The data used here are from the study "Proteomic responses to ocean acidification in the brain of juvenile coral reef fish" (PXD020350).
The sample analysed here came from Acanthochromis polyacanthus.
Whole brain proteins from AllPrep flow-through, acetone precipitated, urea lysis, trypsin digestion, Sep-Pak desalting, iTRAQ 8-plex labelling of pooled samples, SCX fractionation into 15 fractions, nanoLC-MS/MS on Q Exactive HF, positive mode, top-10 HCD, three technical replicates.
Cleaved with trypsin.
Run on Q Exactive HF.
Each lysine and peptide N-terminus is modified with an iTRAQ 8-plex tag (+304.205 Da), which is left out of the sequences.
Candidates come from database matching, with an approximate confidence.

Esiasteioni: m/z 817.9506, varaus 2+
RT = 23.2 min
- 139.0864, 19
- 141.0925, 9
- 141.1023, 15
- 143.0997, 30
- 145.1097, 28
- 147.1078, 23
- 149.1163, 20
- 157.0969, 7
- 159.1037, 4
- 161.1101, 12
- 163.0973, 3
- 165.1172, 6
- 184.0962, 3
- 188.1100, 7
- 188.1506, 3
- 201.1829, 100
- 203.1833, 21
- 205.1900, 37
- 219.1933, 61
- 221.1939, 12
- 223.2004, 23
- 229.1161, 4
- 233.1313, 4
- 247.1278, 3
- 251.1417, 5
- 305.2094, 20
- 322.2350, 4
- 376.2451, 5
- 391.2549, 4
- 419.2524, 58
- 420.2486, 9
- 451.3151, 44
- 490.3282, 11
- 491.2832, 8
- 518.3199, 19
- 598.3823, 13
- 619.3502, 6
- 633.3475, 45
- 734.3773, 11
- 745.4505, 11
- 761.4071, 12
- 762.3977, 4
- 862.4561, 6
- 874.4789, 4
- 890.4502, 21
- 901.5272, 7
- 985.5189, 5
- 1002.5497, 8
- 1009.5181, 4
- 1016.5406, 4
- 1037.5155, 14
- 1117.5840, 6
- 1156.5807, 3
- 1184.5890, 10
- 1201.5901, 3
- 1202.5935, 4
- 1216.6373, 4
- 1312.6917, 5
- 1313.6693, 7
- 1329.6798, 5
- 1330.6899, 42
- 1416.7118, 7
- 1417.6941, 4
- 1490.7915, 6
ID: NVDQEFFK
Confidence: high
Molecular formula: C61[13C]14H115N17[15N]2O21; Calculated monoisotopic mass: 1633.8925 Da; Share of listed intensity explained: 35%; Backbone bonds with an ion: 7 of 7; Neutral mass: 1633.887 Da; Residues the ladder does not order: none
Interpreted peaks:
- 139.0864, 19 "unknown"
- 141.0925, 9 "unknown"
- 141.1023, 15 "unknown"
- 143.0997, 30 "unknown"
- 145.1097, 28 "unknown"
- 147.1078, 23 "unknown"
- 149.1163, 20 "unknown"
- 157.0969, 7 "unknown"
- 159.1037, 4 "unknown"
- 161.1101, 12 "unknown"
- 163.0973, 3 "unknown"
- 165.1172, 6 "unknown"
- 184.0962, 3 "unknown"
- 188.1100, 7 "unknown"
- 188.1506, 3 "unknown"
- 201.1829, 100 "unknown"
- 203.1833, 21 "unknown"
- 205.1900, 37 "unknown"
- 219.1933, 61 "unknown"
- 221.1939, 12 "unknown"
- 223.2004, 23 "unknown"
- 229.1161, 4 "unknown"
- 233.1313, 4 "unknown"
- 247.1278, 3 "unknown"
- 251.1417, 5 "unknown"
- 305.2094, 20 "whole tag"
- 322.2350, 4 "unknown"
- 376.2451, 5 "unknown"
- 391.2549, 4 "a1"
- 419.2524, 58 "b1"
- 420.2486, 9 "unknown"
- 451.3151, 44 "y1"
- 490.3282, 11 "a2"
- 491.2832, 8 "unknown"
- 518.3199, 19 "b2"
- 598.3823, 13 "y2"
- 619.3502, 6 "unknown"
- 633.3475, 45 "b3"
- 734.3773, 11 "unknown"
- 745.4505, 11 "y3"
- 761.4071, 12 "b4"
- 762.3977, 4 "unknown"
- 862.4561, 6 "a5"
- 874.4789, 4 "unknown"
- 890.4502, 21 "b5"
- 901.5272, 7 "unknown"
- 985.5189, 5 "y5-17"
- 1002.5497, 8 "y5"
- 1009.5181, 4 "a6"
- 1016.5406, 4 "unknown"
- 1037.5155, 14 "b6"
- 1117.5840, 6 "y6"
- 1156.5807, 3 "a7"
- 1184.5890, 10 "b7"
- 1201.5901, 3 "unknown"
- 1202.5935, 4 "unknown"
- 1216.6373, 4 "y7"
- 1312.6917, 5 "unknown"
- 1313.6693, 7 "unknown"
- 1329.6798, 5 "unknown"
- 1330.6899, 42 "unknown"
- 1416.7118, 7 "unknown"
- 1417.6941, 4 "unknown"
- 1490.7915, 6 "unknown"